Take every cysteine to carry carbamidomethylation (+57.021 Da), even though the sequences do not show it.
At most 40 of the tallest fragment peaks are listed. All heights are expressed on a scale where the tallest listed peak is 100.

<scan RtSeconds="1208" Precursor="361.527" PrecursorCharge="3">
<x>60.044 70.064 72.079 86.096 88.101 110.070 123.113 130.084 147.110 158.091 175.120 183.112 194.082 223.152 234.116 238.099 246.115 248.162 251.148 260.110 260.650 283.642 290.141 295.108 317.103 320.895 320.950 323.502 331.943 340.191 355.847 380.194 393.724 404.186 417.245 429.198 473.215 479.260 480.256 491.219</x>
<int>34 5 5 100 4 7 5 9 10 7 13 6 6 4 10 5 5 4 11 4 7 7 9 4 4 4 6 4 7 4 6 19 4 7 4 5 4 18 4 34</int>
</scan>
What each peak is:
mz,ion
175.120,y1 +R
290.141,y2 +D
404.186,y3 +N
491.219,y4 +S
246.115,y4^2+
251.148,b2 +IH
380.194,b3 +E
479.260,b4 +V
340.191,b6^2+ +LS
158.091,y1-17
194.082,y3-17^2+
473.215,y4-18
223.152,a2
355.847,parent-17^3+
60.044,immonium S
72.079,immonium V
86.096,immonium L/I
110.070,immonium H
Proposed peptide: IHEVLSNDR - 0.99
PTMs: none | Chemical formula: C45H75N15O16 | Share of listed intensity explained: 71% | Bond coverage: 7 of 8 | Taxon: Haloferax mediterranei | Measured neutral mass: 1081.559 Da | Order not shown by the fragments: I1-H2

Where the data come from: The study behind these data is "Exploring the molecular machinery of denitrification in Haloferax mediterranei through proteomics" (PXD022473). The sample analysed here came from Haloferax mediterranei ATCC 33500. Experimental condition: strain: R-4 (ATCC 33500); material: membrane fraction (detergent micelles); genotype: wild type; treatment: anaerobic with 50 mM nitrate (denitrifying); time: 6 days anaerobic incubation; medium: 20% salt water with 0.5% yeast extract; extract: Triton X-100 solubilised membrane proteins; method: reversed-phase peptide LC, positive ESI QTOF, Auto MS/MS. The proteins underwent trypsin digestion. Fragmentation was done with CID.